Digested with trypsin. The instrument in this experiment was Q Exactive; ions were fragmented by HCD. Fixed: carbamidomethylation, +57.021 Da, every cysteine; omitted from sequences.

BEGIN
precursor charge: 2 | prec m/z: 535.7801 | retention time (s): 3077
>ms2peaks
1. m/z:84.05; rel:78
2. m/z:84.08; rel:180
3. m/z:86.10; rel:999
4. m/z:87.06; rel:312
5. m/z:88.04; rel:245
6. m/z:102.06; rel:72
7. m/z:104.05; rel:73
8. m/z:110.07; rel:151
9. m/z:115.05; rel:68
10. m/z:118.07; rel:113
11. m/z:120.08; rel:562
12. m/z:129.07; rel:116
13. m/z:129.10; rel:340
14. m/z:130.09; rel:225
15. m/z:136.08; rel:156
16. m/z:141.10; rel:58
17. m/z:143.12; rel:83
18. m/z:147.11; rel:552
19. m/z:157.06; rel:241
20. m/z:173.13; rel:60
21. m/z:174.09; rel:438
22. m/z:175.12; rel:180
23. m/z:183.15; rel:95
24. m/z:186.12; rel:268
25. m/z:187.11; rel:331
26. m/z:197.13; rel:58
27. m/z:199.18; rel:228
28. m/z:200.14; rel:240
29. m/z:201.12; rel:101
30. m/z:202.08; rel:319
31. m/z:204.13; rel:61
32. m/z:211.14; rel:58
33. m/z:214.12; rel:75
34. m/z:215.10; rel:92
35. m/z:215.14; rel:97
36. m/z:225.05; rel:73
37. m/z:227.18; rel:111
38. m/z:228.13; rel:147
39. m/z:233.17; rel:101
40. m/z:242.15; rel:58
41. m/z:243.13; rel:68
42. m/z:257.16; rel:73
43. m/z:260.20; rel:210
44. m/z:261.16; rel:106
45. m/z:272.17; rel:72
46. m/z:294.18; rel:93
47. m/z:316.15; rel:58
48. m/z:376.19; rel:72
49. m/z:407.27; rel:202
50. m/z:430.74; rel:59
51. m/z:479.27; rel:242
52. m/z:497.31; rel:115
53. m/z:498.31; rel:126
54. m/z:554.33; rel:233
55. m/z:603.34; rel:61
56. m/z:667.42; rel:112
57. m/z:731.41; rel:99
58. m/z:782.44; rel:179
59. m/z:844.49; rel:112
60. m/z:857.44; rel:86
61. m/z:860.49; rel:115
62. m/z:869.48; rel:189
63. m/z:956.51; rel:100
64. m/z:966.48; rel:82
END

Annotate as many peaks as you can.
147.11,y1+ +K
260.20,y2+ +L
407.27,y3+ +F
554.33,y4+ +F
667.42,y5+ +I
782.44,y6+ +D
869.48,y7+ +S
956.51,y8+ +S
202.08,b2+ +NS
129.10,y1-H2O+
130.09,y1-NH3+
87.06,a1+
174.09,a2+
233.17,internal IF-CO
261.16,internal IF
316.15,internal SDI
376.19,internal DIF
84.08,K-NH3 immonium
86.10,L/I immonium
88.04,D immonium
120.08,F immonium

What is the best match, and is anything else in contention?
NSSDIFFLK
Estimated confidence: 0.99

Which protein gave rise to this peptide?
Uncharacterized protein (PSYICH_LOCUS3910, A0A9P0CI90), residues 3 to 11.